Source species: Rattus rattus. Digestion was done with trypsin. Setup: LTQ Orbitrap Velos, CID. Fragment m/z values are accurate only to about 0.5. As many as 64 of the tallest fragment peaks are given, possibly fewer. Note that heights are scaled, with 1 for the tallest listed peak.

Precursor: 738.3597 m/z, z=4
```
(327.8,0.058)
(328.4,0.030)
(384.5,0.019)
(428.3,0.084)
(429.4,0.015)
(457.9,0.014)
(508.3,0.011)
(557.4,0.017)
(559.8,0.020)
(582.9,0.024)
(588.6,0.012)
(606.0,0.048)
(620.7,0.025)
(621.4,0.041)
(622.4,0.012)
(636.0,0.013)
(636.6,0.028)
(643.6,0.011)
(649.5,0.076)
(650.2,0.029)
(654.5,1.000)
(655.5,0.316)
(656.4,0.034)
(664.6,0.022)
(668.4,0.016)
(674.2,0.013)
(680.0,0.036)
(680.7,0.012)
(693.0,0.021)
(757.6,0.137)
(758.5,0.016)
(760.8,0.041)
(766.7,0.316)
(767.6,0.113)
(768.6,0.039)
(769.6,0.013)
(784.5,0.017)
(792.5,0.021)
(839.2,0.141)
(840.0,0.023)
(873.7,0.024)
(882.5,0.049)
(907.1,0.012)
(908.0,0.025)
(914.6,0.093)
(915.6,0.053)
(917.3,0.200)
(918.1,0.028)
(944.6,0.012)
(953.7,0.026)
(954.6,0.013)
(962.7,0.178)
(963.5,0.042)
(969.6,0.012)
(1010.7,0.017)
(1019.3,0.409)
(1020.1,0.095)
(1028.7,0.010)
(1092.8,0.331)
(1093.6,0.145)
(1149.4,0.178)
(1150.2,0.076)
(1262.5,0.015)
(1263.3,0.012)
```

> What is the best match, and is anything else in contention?
[iTRAQ8plex]-YTVDADDRSGEYSC[Carbamidomethyl]IFLPEPVGR - 0.99

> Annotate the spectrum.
{"654.5": "y6", "1019.3": "b15++", "1092.8": "b16++", "655.5": "y6 isotope", "962.7": "b14++", "1149.4": "b17++", "839.2": "b12++", "757.6": "b11++", "914.6": "y8", "428.3": "y4", "327.8": "y6++", "915.6": "y8 isotope", "882.5": "b13++", "664.6": "b9++", "693.0": "b10++", "429.4": "y4 isotope"}

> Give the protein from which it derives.
Basigin (Bsg, P26453, Rattus norvegicus), residues 190 to 212.

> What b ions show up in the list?
b9, b10, b11, b12, b13, b14, b15, b16 and b17.

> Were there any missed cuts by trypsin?
Yes; the enzyme missed 1, after R8.

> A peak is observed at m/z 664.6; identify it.
m/z 664.6 is identified as b9++, representing the first 9 residues (YTVDADDRS), charge 2+.